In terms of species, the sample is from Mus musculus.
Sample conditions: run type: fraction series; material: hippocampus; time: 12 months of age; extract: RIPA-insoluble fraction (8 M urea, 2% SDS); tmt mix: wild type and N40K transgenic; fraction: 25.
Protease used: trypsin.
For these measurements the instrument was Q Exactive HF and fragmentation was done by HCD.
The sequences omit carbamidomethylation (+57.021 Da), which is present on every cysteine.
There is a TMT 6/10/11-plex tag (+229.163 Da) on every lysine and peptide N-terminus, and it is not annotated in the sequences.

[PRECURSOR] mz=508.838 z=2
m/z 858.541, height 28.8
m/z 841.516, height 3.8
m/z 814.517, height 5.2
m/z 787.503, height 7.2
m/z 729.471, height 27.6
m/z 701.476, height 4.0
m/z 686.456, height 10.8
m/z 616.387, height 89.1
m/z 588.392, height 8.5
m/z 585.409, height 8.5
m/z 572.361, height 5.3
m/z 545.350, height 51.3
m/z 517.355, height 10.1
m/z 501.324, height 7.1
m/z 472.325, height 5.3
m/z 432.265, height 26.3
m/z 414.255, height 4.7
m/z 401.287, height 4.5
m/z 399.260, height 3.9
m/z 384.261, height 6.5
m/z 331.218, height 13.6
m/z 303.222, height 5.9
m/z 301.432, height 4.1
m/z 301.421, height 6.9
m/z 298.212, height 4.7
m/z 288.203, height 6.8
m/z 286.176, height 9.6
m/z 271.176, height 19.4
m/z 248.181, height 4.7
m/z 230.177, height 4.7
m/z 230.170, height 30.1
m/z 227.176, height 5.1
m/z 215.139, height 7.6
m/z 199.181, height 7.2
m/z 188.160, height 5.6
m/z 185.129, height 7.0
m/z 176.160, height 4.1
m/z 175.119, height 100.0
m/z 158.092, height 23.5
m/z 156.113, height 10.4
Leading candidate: TTLALLR
Estimated probability: 99%
Modified residues: only the fixed ones
Theoretical neutral mass: 1015.6593 Da
Measured neutral mass: 1015.661 Da
Stretches of unproven order: none
Peak assignments: y1-NH3 at 158.092 | y1 at 175.119 | int LA at 185.129 | int LL-CO at 199.181 | int TL at 215.139 | int LL at 227.176 | whole tag at 230.170 | y2-NH3 at 271.176 | int TLA at 286.176 | y2 at 288.203 | int LAL at 298.212 | a1 at 303.222 | b1 at 331.218 | y3-NH3 at 384.261 | int TLAL at 399.260 | y3 at 401.287 | b2-H2O at 414.255 | b2 at 432.265 | y4 at 472.325 | a3 at 517.355 | b3 at 545.350 | y5 at 585.409 | a4 at 588.392 | b4 at 616.387 | y6 at 686.456 | a5 at 701.476 | b5 at 729.471